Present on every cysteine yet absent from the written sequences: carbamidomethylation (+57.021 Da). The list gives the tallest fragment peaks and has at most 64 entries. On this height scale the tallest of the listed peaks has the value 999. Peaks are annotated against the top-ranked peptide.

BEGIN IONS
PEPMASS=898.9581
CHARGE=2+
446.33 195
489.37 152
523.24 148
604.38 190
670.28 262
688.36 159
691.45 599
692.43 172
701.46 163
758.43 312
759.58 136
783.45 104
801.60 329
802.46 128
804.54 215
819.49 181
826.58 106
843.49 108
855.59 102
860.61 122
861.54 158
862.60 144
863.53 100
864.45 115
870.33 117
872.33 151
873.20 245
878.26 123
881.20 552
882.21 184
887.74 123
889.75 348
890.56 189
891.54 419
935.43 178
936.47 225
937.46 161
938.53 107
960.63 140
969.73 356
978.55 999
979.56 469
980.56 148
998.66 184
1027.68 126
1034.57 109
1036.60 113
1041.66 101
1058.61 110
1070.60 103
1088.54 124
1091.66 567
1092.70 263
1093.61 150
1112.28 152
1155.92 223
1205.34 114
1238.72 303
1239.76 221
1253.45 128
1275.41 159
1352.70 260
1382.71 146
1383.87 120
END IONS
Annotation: 489.37 [y(4)] | 604.38 [y(5)] | 691.45 [y(6)] | 804.54 [y(7)] | 891.54 [y(8)] | 446.33 [y(8)^2+] | 978.55 [y(9)] | 1091.66 [y(10)] | 1238.72 [y(11)] | 1382.71 [y(13)] | 819.49 [b(8)] | 688.36 [b(7)-H2O] | 1088.54 [b(11)-H2O] | 889.75 [precursor-H2O^2+] | 692.43 [y(6) 13C] | 979.56 [y(9) 13C] | 1092.70 [y(10) 13C] | 1239.76 [y(11) 13C] | 1383.87 [y(13) 13C]
Top hit: EGLDGSFLSSLSDTQLK
Est. probability: 0.90
Other contenders: nothing close
Modified residues: none | Chemical formula: C77H125N19O30 | Precursor error: +9.8 ppm | Share of listed intensity explained: 44% | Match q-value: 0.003

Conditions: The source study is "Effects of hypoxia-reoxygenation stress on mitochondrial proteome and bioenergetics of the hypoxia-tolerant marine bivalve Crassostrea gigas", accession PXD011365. Species sampled: Magallana gigas. Protein cleavage by trypsin. Expect fragment mass errors of up to 0.5 m/z.